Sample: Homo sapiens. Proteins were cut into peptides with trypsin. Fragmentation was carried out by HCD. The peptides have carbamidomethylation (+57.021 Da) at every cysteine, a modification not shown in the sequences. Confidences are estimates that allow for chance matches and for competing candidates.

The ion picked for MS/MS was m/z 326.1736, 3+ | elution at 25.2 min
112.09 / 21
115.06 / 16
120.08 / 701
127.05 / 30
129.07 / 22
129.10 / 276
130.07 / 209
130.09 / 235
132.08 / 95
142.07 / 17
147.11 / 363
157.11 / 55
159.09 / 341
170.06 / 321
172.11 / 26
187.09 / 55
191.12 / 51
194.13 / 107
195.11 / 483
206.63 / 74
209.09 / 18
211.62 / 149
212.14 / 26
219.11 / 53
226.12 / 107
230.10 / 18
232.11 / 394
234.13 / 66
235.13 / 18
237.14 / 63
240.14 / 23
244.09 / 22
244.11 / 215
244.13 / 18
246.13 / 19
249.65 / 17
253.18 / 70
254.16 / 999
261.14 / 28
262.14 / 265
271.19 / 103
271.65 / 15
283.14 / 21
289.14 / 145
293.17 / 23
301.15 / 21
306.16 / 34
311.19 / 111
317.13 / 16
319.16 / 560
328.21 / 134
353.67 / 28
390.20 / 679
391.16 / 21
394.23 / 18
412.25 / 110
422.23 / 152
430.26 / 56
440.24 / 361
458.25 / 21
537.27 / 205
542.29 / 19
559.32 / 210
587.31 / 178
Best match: RPWFAGDK
ID confidence: fair
Runners-up: RPWFAGN[+0.9840]K [speculative]
More than one peptide fits the precursor and some of the fragments.
Observed mass: 975.499 Da
Marked peaks, assuming the first: 112.09 (imm. R-NH3), 120.08 (imm. F), 129.07 (internal AG), 129.10 (y1-H2O), 130.09 (y1-NH3), 147.11 (y1), 159.09 (imm. W), 191.12 (internal FA-CO), 211.62 (b3-H2O^2), 219.11 (internal FA), 237.14 (b2-NH3), 244.09 (internal AGD), 244.13 (y2-H2O), 254.16 (b2), 262.14 (y2), 301.15 (y3-H2O), 319.16 (y3), 353.67 (y6-NH3^2), 390.20 (y4), 412.25 (a3), 422.23 (b3-H2O), 440.24 (b3), 537.27 (y5), 559.32 (a4), 587.31 (b4)